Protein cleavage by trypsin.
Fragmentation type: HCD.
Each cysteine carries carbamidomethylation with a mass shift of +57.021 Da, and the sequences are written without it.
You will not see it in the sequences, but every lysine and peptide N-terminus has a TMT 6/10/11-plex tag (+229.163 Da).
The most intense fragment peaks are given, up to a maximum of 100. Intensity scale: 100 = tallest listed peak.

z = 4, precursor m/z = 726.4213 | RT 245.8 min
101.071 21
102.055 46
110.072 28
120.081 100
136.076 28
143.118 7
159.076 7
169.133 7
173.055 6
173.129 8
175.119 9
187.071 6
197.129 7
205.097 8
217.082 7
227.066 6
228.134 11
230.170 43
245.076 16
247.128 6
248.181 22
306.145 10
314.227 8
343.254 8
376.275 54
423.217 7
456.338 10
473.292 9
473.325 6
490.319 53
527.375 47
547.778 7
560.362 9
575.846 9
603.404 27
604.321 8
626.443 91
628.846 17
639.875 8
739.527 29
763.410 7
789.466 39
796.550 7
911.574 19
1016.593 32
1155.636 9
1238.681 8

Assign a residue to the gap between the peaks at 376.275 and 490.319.
Between the peaks lies a gap of 114.044, matching asparagine (N), for which the residue mass is 114.043.

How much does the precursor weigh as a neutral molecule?
2901.656 Da, found by subtracting 1.00728 from the m/z and multiplying the difference by 4.

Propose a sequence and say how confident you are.
* LIAVIGDEDTVTGFLLGGIGELNK, probability 0.99

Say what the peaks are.
immonium F	120.08
b4	626.44
y1	376.28
y2	490.32
b3	527.38
immonium E	102.06
intact tag	230.17
y5	789.47
y8	1016.59
b5	739.53
y3	603.40
b7	911.57
int(DE)	245.08
int(LN)	228.13
b2	456.34
int(TGF)	306.15
b9	1155.64
y2-NH3	473.29
b1	343.25
b10-H2O	1238.68
int(GF)	205.10
b6	796.55
int(DT)	217.08
int(TG)	159.08
int(GD)	173.06
int(GE)	187.07
int(DE-H2O)	227.07

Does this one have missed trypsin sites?
No missed cleavages.

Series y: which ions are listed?
y1, y2, y3, y5 and y8.

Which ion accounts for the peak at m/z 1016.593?
Ion y8 is the peak at m/z 1016.593: the last 8 residues (GGIGELNK), charge 1+.

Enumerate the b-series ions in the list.
b1, b2, b3, b4, b5, b6, b7 and b9.